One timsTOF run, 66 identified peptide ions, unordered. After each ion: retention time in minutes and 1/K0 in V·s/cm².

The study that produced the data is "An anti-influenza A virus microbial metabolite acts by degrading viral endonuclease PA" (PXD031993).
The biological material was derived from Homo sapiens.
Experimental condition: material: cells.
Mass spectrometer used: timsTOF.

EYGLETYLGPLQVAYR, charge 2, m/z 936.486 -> 1/K0 1.138, RT 78.0 min
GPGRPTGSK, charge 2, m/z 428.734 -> 1/K0 0.779, RT 6.2 min
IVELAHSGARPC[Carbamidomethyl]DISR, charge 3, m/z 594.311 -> 1/K0 0.856, RT 19.4 min
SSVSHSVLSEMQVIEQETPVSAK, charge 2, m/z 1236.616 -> 1/K0 1.299, RT 63.1 min
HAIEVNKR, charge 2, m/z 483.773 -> 1/K0 0.847, RT 6.7 min
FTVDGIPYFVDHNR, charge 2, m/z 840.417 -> 1/K0 1.104, RT 60.2 min
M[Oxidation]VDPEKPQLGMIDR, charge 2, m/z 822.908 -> 1/K0 1.094, RT 33.0 min
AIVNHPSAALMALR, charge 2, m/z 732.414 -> 1/K0 1.048, RT 41.8 min
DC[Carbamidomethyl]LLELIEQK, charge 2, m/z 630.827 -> 1/K0 0.934, RT 70.0 min
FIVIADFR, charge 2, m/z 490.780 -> 1/K0 0.841, RT 61.8 min
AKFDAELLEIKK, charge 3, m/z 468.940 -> 1/K0 0.785, RT 37.3 min
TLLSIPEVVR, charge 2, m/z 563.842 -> 1/K0 0.895, RT 61.9 min
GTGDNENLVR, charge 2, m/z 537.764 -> 1/K0 0.857, RT 11.1 min
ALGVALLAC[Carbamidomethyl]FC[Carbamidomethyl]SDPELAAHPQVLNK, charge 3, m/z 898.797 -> 1/K0 1.118, RT 77.6 min
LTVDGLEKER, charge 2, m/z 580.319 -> 1/K0 0.940, RT 25.3 min
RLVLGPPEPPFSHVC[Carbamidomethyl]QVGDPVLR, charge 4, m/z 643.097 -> 1/K0 0.879, RT 59.2 min
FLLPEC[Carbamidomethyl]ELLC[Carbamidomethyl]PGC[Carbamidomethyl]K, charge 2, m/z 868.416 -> 1/K0 1.108, RT 70.2 min
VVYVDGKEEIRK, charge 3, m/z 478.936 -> 1/K0 0.795, RT 11.8 min
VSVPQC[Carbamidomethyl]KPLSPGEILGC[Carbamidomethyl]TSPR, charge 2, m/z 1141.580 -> 1/K0 1.269, RT 49.2 min
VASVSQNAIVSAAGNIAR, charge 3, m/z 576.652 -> 1/K0 0.904, RT 49.2 min
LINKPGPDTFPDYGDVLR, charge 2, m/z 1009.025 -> 1/K0 1.185, RT 53.9 min
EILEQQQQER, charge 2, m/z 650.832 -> 1/K0 0.940, RT 12.3 min
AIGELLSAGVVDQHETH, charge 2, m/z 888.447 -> 1/K0 1.217, RT 47.4 min
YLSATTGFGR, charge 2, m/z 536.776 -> 1/K0 0.867, RT 29.4 min
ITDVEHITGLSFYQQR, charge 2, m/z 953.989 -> 1/K0 1.165, RT 53.3 min
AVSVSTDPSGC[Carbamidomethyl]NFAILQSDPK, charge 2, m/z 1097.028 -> 1/K0 1.219, RT 52.7 min
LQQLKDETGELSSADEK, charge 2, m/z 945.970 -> 1/K0 1.157, RT 22.7 min
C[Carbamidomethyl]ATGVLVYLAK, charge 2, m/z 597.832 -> 1/K0 0.942, RT 54.8 min
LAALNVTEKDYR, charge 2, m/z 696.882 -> 1/K0 1.033, RT 27.2 min
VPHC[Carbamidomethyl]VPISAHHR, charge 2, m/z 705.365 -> 1/K0 1.012, RT 7.6 min
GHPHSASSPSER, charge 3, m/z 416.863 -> 1/K0 0.790, RT 0.4 min
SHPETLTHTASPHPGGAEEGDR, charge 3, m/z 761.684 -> 1/K0 0.940, RT 7.5 min
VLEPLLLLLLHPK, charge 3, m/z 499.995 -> 1/K0 0.845, RT 88.5 min
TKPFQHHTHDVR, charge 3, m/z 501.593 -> 1/K0 0.816, RT 6.2 min
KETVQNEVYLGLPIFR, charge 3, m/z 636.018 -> 1/K0 0.922, RT 70.3 min
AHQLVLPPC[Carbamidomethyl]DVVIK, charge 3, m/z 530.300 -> 1/K0 0.784, RT 47.4 min
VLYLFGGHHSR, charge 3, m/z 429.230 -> 1/K0 0.776, RT 27.2 min
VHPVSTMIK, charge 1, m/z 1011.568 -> 1/K0 0.968, RT 14.8 min
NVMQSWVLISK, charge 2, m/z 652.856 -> 1/K0 0.968, RT 62.4 min
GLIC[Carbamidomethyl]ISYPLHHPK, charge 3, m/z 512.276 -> 1/K0 0.793, RT 39.2 min
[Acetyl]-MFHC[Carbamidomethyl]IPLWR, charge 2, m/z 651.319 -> 1/K0 0.962, RT 78.3 min
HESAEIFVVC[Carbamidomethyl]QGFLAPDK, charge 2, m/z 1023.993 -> 1/K0 1.188, RT 62.8 min
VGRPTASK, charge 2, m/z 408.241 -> 1/K0 0.762, RT 5.3 min
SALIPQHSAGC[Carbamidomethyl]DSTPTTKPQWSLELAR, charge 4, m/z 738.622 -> 1/K0 0.989, RT 47.7 min
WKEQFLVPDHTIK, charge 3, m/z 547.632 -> 1/K0 0.866, RT 38.5 min
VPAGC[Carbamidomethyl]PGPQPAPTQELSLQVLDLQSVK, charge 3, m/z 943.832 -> 1/K0 1.126, RT 75.4 min
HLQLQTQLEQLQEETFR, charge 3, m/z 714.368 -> 1/K0 0.867, RT 63.9 min
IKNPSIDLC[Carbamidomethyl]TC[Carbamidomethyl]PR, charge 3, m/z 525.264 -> 1/K0 0.778, RT 28.4 min
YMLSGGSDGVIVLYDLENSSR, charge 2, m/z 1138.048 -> 1/K0 1.280, RT 79.3 min
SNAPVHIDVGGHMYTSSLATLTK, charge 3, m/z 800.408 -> 1/K0 0.975, RT 50.6 min
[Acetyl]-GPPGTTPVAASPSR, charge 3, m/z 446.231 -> 1/K0 0.786, RT 23.7 min
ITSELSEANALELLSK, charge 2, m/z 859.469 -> 1/K0 1.103, RT 68.9 min
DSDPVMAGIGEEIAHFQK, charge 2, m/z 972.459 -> 1/K0 1.249, RT 69.9 min
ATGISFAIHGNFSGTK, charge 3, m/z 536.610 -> 1/K0 0.862, RT 42.5 min
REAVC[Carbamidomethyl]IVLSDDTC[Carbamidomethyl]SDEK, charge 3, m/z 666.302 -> 1/K0 0.868, RT 33.1 min
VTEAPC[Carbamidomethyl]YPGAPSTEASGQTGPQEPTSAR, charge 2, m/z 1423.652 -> 1/K0 1.334, RT 30.1 min
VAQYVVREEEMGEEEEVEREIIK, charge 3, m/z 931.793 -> 1/K0 1.134, RT 50.5 min
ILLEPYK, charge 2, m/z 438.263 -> 1/K0 0.791, RT 36.4 min
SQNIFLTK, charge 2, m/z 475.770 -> 1/K0 0.800, RT 31.1 min
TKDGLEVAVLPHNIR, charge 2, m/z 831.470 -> 1/K0 1.134, RT 37.4 min
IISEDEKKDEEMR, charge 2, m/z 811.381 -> 1/K0 1.076, RT 8.1 min
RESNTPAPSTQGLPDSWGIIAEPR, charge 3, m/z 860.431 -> 1/K0 0.952, RT 57.7 min
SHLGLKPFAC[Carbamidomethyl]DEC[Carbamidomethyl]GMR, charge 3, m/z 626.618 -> 1/K0 0.838, RT 29.5 min
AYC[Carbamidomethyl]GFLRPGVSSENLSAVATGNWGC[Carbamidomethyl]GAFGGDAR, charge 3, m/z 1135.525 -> 1/K0 1.096, RT 69.2 min
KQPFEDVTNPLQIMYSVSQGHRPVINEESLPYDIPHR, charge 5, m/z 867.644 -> 1/K0 1.055, RT 76.8 min
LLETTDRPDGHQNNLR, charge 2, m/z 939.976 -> 1/K0 1.140, RT 13.0 min